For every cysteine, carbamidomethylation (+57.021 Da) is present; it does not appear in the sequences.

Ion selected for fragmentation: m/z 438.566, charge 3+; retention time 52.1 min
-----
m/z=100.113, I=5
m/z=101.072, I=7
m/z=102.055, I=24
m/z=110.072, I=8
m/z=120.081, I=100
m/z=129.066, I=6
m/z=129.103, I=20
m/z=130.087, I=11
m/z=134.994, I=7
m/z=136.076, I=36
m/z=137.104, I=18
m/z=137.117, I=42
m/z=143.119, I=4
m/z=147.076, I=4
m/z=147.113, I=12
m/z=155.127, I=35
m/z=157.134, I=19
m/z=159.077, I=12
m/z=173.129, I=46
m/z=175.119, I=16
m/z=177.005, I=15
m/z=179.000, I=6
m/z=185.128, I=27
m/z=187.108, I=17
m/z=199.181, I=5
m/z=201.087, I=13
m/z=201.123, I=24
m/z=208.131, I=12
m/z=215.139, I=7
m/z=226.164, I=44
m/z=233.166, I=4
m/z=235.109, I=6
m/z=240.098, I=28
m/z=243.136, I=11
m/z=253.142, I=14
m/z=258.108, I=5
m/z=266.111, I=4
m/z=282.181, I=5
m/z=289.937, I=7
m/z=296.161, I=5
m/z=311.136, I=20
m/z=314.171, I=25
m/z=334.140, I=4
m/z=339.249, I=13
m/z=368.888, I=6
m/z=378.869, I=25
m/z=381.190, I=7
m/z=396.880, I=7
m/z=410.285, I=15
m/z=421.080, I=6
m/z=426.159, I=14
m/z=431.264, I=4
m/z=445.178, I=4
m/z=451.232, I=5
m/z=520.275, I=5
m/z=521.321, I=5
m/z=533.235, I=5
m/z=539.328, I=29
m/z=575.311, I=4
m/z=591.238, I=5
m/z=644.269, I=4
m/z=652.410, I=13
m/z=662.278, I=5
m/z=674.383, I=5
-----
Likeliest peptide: EQADFALEALAK(+8) (toss-up, 50%); EQADFAIEALAK(+8) (toss-up, 50%)
The I/L forms fit the peaks equally well.
Observed mass: 1312.676 Da
Annotation (top candidate): {"imm(Q)": 101.072, "a1": 102.055, "imm(F)": 120.081, "y1-H2O": 137.117, "y1": 155.127, "y2": 226.164, "b2-H2O": 240.098, "b2": 258.108, "int. ALE-H2O": 296.161, "b3-H2O": 311.136, "int. ALE": 314.171, "int. ADF": 334.140, "y3": 339.249, "y4": 410.285, "b4-H2O": 426.159, "y10-NH3(2+)": 520.275, "y5-H2O": 521.321, "y5": 539.328, "b5": 591.238, "b6-H2O": 644.269, "y6": 652.410, "b6": 662.278}

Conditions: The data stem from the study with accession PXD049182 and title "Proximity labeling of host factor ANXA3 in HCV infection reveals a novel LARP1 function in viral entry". SILAC-labeled Huh7.5 cells, biotin labeling, streptavidin pull-down of mixed light/heavy lysates, SDS-PAGE and in-gel trypsin digestion; nanoAcquity C18 60 min gradient, Q Exactive DDA top15 HCD. The sample: organism: Homo sapiens; hepatitis C virus; strain: Huh7.5; material: cell lysate streptavidin pull-down; extract: biotinylated proteins, streptavidin enrichment, in-gel trypsin digest. Protease used: trypsin. Measured on Q Exactive (HCD).